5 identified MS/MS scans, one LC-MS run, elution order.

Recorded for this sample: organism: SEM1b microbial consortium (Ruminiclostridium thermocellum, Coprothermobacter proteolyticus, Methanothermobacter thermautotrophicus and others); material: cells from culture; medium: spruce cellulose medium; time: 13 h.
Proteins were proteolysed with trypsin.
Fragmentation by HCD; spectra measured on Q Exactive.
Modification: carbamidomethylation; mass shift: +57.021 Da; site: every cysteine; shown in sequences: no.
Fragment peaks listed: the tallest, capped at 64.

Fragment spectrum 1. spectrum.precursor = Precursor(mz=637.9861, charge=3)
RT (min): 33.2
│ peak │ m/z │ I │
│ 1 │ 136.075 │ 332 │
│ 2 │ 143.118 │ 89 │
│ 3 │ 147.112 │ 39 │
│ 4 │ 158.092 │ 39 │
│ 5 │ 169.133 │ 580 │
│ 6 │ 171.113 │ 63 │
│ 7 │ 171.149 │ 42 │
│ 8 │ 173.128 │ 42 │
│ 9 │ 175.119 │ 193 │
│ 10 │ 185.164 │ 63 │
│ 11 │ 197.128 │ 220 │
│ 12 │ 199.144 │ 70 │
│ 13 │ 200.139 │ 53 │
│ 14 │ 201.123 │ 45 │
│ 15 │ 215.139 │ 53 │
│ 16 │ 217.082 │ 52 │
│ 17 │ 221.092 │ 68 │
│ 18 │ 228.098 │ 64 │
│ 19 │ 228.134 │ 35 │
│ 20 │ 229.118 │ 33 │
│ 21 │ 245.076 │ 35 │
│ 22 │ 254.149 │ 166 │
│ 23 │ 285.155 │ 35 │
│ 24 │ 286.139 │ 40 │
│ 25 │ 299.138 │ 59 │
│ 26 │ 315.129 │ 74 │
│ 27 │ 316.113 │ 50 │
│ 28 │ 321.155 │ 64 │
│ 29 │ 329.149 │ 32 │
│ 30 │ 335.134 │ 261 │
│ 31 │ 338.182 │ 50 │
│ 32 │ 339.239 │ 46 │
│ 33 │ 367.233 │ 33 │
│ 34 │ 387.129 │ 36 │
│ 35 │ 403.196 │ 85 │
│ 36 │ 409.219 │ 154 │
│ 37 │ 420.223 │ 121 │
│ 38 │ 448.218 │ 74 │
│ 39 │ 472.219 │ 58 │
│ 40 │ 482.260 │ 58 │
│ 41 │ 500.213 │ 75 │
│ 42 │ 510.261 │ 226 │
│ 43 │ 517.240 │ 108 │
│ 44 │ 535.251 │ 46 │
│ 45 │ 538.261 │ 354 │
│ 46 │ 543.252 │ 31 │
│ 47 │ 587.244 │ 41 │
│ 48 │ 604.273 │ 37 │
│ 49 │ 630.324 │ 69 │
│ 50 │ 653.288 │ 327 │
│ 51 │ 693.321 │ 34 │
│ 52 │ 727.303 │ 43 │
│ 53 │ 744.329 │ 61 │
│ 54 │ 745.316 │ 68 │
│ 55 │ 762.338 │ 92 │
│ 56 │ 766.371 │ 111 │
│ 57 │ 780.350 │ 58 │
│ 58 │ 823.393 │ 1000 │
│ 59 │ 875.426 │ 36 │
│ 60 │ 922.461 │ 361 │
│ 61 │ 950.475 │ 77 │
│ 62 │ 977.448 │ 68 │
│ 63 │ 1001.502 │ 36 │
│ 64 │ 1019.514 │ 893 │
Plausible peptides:
- YGNISSASIPVGLDEAYR | 99%
Bonds covered: 15 of 17
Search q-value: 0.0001
Protein match: Beta-ketoacyl-[acyl-carrier-protein] synthase III (fabH, A3DDZ1)
Taxon: Acetivibrio thermocellus
Observed mass: 1910.936 Da
What each peak is: 175.119 -> y1 +R | 338.182 -> y2 +Y | 409.219 -> y3 +A | 538.261 -> y4 +E | 653.288 -> y5 +D | 766.371 -> y6 +L | 823.393 -> y7 +G | 922.461 -> y8 +V | 1019.514 -> y9 +P | 510.261 -> y9++ | 221.092 -> b2 +YG | 335.134 -> b3 +N | 448.218 -> b4 +I | 535.251 -> b5 +S | 693.321 -> b7 +SA | 780.350 -> b8 +S | 158.092 -> y1-NH3 | 321.155 -> y2-NH3 | 403.196 -> y7-H2O++ | 1001.502 -> y9-H2O | 517.240 -> b5-H2O | 604.273 -> b6-H2O | 762.338 -> b8-H2O | 875.426 -> b9-H2O | 420.223 -> a4 | 143.118 -> int(GL-CO) | 169.133 -> int(PV-CO) | 171.113 -> int(GL) | 173.128 -> int(IS-CO) | 197.128 -> int(PV) | 200.139 -> int(NI-CO) | 201.123 -> int(IS) | 217.082 -> int(DE-CO) | 228.134 -> int(NI) | 229.118 -> int(LD) | 245.076 -> int(DE) | 254.149 -> int(PVG) | 285.155 -> int(GNI) | 286.139 -> int(GLD) | 316.113 -> int(DEA) | 367.233 -> int(IPVG) | 482.260 -> int(PVGLD) | 136.075 -> imm(Y)

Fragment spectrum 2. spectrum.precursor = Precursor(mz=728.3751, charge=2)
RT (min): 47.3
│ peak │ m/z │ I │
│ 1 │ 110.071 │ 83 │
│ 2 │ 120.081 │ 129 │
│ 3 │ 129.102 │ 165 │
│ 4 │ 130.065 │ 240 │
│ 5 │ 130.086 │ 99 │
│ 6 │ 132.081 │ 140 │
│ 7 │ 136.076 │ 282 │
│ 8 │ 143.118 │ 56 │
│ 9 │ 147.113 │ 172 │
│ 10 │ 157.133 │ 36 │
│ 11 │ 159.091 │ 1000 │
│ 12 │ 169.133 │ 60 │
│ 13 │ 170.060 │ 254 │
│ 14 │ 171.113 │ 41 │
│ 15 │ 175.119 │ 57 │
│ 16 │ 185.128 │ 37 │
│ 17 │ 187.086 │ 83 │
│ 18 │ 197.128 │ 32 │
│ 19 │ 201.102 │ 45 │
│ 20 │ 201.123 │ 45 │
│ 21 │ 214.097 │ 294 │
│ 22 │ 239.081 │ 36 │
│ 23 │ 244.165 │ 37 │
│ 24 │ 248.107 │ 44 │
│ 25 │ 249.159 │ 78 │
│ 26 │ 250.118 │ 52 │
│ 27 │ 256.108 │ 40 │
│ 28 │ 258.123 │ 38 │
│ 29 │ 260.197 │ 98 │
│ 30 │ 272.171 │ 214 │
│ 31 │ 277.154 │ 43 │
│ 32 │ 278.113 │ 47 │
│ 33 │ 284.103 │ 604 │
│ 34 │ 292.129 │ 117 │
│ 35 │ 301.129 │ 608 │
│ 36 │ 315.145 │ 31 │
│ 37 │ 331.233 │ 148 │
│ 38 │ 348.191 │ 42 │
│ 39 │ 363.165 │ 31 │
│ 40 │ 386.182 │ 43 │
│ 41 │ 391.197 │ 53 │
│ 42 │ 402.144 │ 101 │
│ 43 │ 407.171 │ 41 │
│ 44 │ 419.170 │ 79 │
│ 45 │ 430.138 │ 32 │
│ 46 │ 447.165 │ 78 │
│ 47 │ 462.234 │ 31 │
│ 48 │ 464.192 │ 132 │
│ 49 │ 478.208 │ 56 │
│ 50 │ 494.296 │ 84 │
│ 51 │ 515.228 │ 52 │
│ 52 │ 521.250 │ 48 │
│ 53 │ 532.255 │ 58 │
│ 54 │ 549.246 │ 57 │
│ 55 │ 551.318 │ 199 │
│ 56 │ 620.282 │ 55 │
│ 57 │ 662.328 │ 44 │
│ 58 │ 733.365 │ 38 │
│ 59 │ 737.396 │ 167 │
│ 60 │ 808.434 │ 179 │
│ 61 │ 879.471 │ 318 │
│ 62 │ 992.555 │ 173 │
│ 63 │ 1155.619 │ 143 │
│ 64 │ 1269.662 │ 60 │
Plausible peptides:
- WNYLAAWGYALK | 99%
Bonds covered: 11 of 11
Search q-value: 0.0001
Protein match: Sulfate ABC transporter, periplasmic sulfate-binding protein (Cthe_2531, A3DIF4)
Taxon: Acetivibrio thermocellus
Observed mass: 1454.736 Da
What each peak is: 147.113 -> y1 +K | 260.197 -> y2 +L | 331.233 -> y3 +A | 494.296 -> y4 +Y | 551.318 -> y5 +G | 737.396 -> y6 +W | 808.434 -> y7 +A | 879.471 -> y8 +A | 992.555 -> y9 +L | 1155.619 -> y10 +Y | 1269.662 -> y11 +N | 301.129 -> b2 +WN | 464.192 -> b3 +Y | 129.102 -> y1-H2O | 130.086 -> y1-NH3 | 284.103 -> b2-NH3 | 447.165 -> b3-NH3 | 157.133 -> int(LA-CO) | 185.128 -> int(LA) | 249.159 -> int(YL-CO) | 250.118 -> int(NY-CO) | 258.123 -> int(AW) | 277.154 -> int(YL) | 278.113 -> int(NY) | 292.129 -> int(GYA) | 315.145 -> int(AWG) | 348.191 -> int(YLA) | 386.182 -> int(AAWG) | 391.197 -> int(NYL) | 407.171 -> int(WGY) | 462.234 -> int(NYLA) | 478.208 -> int(AWGY) | 136.076 -> imm(Y) | 159.091 -> imm(W)

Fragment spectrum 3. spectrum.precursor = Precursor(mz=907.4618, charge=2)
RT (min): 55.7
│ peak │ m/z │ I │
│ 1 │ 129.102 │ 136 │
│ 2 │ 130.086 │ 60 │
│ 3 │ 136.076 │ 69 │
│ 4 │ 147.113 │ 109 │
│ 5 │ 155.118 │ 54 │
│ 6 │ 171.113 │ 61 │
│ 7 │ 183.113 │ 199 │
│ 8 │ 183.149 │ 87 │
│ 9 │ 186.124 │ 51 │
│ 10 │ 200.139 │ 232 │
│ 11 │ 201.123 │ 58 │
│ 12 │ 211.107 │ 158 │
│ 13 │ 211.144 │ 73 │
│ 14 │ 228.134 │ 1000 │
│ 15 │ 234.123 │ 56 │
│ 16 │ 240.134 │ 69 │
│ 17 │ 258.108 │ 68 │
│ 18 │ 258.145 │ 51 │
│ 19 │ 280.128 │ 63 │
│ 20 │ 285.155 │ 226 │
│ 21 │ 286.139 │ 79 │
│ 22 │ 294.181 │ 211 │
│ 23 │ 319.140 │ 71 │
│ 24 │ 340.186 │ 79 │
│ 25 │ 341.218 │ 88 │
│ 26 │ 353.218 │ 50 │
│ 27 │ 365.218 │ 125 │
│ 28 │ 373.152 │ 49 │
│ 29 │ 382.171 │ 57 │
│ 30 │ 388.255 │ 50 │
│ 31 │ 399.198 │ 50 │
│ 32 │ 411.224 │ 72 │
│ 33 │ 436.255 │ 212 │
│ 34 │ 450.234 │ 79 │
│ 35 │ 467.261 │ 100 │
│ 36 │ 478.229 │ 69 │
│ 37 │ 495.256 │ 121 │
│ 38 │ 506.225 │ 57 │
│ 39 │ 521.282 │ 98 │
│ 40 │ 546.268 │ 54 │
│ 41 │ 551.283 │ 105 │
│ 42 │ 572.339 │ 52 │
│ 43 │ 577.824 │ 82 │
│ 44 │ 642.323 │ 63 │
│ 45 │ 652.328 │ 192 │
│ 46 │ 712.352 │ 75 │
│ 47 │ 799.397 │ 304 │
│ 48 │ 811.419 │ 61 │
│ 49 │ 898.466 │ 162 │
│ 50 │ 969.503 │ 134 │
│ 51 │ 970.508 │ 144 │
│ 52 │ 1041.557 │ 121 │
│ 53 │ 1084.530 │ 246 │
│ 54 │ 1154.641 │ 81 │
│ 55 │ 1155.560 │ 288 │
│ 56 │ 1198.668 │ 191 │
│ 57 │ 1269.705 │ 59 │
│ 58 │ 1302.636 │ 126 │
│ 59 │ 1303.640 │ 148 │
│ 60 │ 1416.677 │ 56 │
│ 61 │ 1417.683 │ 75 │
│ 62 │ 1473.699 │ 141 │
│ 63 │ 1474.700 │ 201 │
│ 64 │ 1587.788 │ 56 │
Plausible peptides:
- INLGNFADAVFTDAAFK | 99%
Bonds covered: 15 of 16
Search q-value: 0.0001
Protein match: Glycosyltransferase 36 (Cthe_2989, A3DJQ6)
Taxon: Acetivibrio thermocellus
Observed mass: 1812.909 Da
What each peak is: 147.113 -> y1 +K | 294.181 -> y2 +F | 365.218 -> y3 +A | 436.255 -> y4 +A | 551.283 -> y5 +D | 652.328 -> y6 +T | 799.397 -> y7 +F | 898.466 -> y8 +V | 969.503 -> y9 +A | 1084.530 -> y10 +D | 1155.560 -> y11 +A | 1302.636 -> y12 +F | 1416.677 -> y13 +N | 1473.699 -> y14 +G | 228.134 -> b2 +IN | 341.218 -> b3 +L | 129.102 -> y1-H2O | 130.086 -> y1-NH3 | 211.107 -> b2-NH3 | 495.256 -> b5-NH3 | 642.323 -> b6-NH3 | 200.139 -> a2 | 171.113 -> int(LG) | 258.108 -> int(ADA) | 285.155 -> int(NLG) | 286.139 -> int(DAV) | 319.140 -> int(GNF) | 399.198 -> int(NLGN) | 970.508 -> y9 isotope | 1303.640 -> y12 isotope | 1417.683 -> y13 isotope | 1474.700 -> y14 isotope

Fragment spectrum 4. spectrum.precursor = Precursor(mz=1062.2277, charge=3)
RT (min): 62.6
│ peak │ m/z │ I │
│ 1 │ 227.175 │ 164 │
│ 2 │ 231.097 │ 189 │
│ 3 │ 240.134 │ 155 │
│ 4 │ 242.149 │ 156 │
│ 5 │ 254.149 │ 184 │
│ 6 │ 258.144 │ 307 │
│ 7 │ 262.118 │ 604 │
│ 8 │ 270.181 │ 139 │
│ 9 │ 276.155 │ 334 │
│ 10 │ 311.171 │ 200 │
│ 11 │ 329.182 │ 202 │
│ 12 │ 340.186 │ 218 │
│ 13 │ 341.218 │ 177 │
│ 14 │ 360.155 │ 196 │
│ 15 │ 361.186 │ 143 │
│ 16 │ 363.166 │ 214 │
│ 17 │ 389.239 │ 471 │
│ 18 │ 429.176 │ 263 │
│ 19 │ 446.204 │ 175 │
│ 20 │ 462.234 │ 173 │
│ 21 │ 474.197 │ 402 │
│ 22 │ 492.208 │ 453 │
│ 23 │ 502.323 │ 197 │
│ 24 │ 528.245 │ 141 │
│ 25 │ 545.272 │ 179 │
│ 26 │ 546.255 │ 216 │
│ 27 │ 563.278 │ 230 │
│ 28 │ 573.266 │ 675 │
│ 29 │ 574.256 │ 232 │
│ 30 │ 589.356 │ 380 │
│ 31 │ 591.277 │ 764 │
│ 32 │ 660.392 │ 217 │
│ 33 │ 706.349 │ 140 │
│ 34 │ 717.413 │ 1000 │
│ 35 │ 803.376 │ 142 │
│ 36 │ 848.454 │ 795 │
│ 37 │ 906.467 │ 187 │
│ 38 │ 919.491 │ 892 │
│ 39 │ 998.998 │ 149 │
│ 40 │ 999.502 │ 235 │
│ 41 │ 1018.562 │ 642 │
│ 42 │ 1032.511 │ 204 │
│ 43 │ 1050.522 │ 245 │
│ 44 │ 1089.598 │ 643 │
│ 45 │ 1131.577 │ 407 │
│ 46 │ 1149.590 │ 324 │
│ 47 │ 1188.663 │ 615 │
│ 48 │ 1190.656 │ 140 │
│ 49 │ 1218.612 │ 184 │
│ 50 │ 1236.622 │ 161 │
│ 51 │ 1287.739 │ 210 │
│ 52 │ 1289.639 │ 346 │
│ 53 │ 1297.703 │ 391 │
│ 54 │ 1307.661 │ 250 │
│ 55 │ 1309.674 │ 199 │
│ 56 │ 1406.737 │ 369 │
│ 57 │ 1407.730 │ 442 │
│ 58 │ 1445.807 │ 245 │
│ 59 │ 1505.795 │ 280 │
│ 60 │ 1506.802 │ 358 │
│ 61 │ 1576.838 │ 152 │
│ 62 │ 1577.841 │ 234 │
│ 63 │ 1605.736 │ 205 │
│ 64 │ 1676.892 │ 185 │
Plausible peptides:
- ETFNVPVGLSDHSLGSVSAVVAVAMGASIIEK | 99%
Bonds covered: 16 of 31
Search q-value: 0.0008
Protein match: Pseudaminic acid synthase (Cthe_2229, A3DHK2)
Taxon: Acetivibrio thermocellus
Observed mass: 3183.661 Da
What each peak is: 276.155 -> y2 +EK | 389.239 -> y3 +I | 502.323 -> y4 +I | 589.356 -> y5 +S | 660.392 -> y6 +A | 717.413 -> y7 +G | 848.454 -> y8 +M | 919.491 -> y9 +A | 1018.562 -> y10 +V | 1089.598 -> y11 +A | 1188.663 -> y12 +V | 1287.739 -> y13 +V | 1445.807 -> y15 +SA | 1297.703 -> y27++ | 231.097 -> b2 +ET | 492.208 -> b4 +FN | 591.277 -> b5 +V | 998.998 -> b20++ | 258.144 -> y2-H2O | 360.155 -> b3-H2O | 474.197 -> b4-H2O | 573.266 -> b5-H2O | 574.256 -> b5-NH3 | 563.278 -> a5 | 227.175 -> int(II) | 242.149 -> int(AVA) | 254.149 -> int(PVG) | 262.118 -> int(FN) | 270.181 -> int(VGL) | 311.171 -> int(NVP) | 329.182 -> int(GASI) | 341.218 -> int(AVVA) | 361.186 -> int(FNV) | 363.166 -> int(TFN) | 462.234 -> int(TFNV) | 999.502 -> b20++ isotope

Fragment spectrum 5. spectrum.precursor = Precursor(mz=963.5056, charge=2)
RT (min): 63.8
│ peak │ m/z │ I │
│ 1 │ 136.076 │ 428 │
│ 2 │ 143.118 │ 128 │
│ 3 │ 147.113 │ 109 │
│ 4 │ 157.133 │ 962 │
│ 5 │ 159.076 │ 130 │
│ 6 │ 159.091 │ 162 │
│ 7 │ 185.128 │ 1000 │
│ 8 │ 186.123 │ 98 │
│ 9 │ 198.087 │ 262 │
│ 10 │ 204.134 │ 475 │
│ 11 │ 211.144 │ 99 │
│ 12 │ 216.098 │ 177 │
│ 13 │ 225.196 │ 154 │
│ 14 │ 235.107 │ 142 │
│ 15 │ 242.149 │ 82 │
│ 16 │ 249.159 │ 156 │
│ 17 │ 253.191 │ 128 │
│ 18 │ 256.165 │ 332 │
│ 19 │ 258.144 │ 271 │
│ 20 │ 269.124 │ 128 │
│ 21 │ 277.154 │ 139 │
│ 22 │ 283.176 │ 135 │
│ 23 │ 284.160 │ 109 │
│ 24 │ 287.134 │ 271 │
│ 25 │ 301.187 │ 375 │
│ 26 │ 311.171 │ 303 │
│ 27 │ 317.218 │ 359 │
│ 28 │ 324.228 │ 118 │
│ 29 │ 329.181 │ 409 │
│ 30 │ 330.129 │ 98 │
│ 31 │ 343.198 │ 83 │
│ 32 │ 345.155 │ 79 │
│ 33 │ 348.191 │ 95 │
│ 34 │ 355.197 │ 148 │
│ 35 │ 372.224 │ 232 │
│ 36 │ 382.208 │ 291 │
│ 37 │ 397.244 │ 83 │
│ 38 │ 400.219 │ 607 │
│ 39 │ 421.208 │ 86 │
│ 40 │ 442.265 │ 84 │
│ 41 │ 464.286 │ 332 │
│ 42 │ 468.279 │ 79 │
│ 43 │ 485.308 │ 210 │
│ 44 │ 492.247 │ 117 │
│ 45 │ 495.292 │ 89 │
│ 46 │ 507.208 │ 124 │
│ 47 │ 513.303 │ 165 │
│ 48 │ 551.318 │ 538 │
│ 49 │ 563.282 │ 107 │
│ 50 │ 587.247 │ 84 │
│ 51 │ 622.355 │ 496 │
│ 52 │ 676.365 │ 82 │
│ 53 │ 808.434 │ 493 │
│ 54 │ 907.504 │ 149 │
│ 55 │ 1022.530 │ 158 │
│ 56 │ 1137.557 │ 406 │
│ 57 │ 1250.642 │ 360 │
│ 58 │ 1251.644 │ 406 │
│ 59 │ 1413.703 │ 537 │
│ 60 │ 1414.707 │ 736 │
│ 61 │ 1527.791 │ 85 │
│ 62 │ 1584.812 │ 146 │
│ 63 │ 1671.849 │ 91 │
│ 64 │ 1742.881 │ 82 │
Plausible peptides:
- AIASGIYLDDVWASFLGK | 99%
Bonds covered: 16 of 17
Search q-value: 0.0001
Protein match: NADH-dependent butanol dehydrogenase a (Bdh i) (COPRO5265_1098, B5Y9G2)
Taxon: Coprothermobacter proteolyticus
Observed mass: 1924.997 Da
What each peak is: 147.113 -> y1 +K | 204.134 -> y2 +G | 317.218 -> y3 +L | 464.286 -> y4 +F | 551.318 -> y5 +S | 622.355 -> y6 +A | 808.434 -> y7 +W | 907.504 -> y8 +V | 1022.530 -> y9 +D | 1137.557 -> y10 +D | 1250.642 -> y11 +L | 1413.703 -> y12 +Y | 185.128 -> b2 +AI | 256.165 -> b3 +A | 343.198 -> b4 +S | 400.219 -> b5 +G | 513.303 -> b6 +I | 676.365 -> b7 +Y | 186.123 -> y2-H2O | 382.208 -> b5-H2O | 495.292 -> b6-H2O | 157.133 -> a2 | 372.224 -> a5 | 485.308 -> a6 | 159.076 -> int(AS) | 198.087 -> int(ASG-H2O) | 216.098 -> int(ASG) | 235.107 -> int(SF) | 249.159 -> int(IY-CO) | 258.144 -> int(SGI) | 277.154 -> int(IY) | 329.181 -> int(IASG) | 330.129 -> int(DDV) | 345.155 -> int(WAS) | 348.191 -> int(SFL) | 421.208 -> int(SGIY) | 507.208 -> int(YLDD) | 136.076 -> imm(Y) | 159.091 -> imm(W) | 1251.644 -> y11 isotope | 1414.707 -> y12 isotope